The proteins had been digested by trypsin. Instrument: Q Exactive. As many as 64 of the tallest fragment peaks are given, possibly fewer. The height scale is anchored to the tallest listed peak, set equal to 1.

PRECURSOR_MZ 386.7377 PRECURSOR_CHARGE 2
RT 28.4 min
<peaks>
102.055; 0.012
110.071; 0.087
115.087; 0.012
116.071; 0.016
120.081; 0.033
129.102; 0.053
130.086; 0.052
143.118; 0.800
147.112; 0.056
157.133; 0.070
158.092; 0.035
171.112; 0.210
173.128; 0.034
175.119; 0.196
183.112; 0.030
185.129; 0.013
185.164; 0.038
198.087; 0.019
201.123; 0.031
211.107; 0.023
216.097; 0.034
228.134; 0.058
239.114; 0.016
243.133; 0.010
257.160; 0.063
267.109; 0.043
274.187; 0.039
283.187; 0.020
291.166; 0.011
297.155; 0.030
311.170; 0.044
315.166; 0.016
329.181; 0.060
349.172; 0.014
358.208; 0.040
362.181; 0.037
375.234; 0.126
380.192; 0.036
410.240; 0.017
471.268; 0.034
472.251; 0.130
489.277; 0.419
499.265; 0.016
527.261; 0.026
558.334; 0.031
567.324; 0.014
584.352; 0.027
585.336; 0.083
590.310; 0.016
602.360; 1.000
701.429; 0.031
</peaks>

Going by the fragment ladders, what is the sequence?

The neutral mass is 771.461 Da for the 2+ precursor at m/z 386.7377.

The y series goes from the C-terminus, and its starting value is water plus a proton (19.018):
y1 175.119: +156.101 = R
y2 274.187: +99.068 = V
y3 375.234: +101.047 = T
y4 489.277: +114.043 = N
y5 602.360: +113.083 = L/I
y6 701.429: +99.069 = V
Taking the last y ion from MH+ leaves 71.04 = A

The matched peptide reads AVLNTVR and has a calculated mass of 771.460 Da. The masses do not tell L from I, so that choice is not read from the ladders.

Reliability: very high, 99%
Peaks accounted for: 602.360 y5; 143.118 a2; 489.277 y4; 171.112 b2; 175.119 y1; 472.251 y4-NH3; 375.234 y3; 585.336 y5-NH3; 257.160 y2-NH3; 329.181 internal LNT; 228.134 internal LN; 311.170 internal LNT-H2O; 358.208 y3-NH3; 274.187 y2; 158.092 y1-NH3; 216.097 internal NT; 471.268 y4-H2O; 173.128 internal TV-CO; 201.123 internal TV; 701.429 y6; 183.112 internal TV-H2O; 297.155 internal NTV-H2O; 584.352 y5-H2O; 198.087 internal NT-H2O; 315.166 internal NTV